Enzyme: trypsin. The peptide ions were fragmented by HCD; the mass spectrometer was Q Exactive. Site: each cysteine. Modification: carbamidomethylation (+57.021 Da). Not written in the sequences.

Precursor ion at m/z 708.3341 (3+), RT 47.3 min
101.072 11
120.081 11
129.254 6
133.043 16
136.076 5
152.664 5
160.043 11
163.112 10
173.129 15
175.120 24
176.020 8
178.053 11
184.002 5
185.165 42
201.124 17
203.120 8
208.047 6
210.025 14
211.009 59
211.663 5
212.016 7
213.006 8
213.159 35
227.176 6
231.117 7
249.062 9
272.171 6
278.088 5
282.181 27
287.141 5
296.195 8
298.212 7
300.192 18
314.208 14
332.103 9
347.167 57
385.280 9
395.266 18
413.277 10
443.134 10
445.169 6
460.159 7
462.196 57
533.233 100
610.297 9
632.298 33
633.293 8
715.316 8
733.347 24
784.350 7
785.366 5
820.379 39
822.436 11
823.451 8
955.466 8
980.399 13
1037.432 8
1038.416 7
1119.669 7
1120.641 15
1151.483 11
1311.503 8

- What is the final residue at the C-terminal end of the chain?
  Arginine [R].

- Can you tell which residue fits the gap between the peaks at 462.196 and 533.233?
  Spacing 71.037 -> alanine (A), residue mass 71.037.

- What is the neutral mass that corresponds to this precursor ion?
  Multiplying (m/z − 1.00728) by 3 gives a neutral mass of 2121.980 Da.

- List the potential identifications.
  VLSILSAQCNGCSTVAN[Deamidated]GDR
Certainty: very high

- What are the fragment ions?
  m/z 101.072: imm. Q
m/z 133.043: imm. C(cam)
m/z 173.129: int. LS-CO
m/z 175.120: y1
m/z 185.165: a2
m/z 201.124: int. LS
m/z 213.159: b2
m/z 227.176: int. IL
m/z 282.181: b3-H2O
m/z 296.195: int. LSI-H2O
m/z 300.192: b3
m/z 314.208: int. LSI
m/z 332.103: int. CNG
m/z 347.167: y3
m/z 385.280: a4
m/z 395.266: b4-H2O
m/z 413.277: b4
m/z 445.169: y4-NH3
m/z 460.159: int. QCNG
m/z 462.196: y4
m/z 533.233: y5
m/z 632.298: y6
m/z 733.347: y7
m/z 820.379: y8
m/z 980.399: y9
m/z 1037.432: y10
m/z 1151.483: y11
m/z 1311.503: y12

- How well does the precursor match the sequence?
  Theoretical m/z = 708.3334, thus error = +1.0 ppm.

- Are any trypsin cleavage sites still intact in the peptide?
  None.

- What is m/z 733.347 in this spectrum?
  That peak, m/z 733.347, is y7: the last 7 residues (TVANGDR), charge 1+.

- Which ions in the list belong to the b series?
  b2, b3 and b4.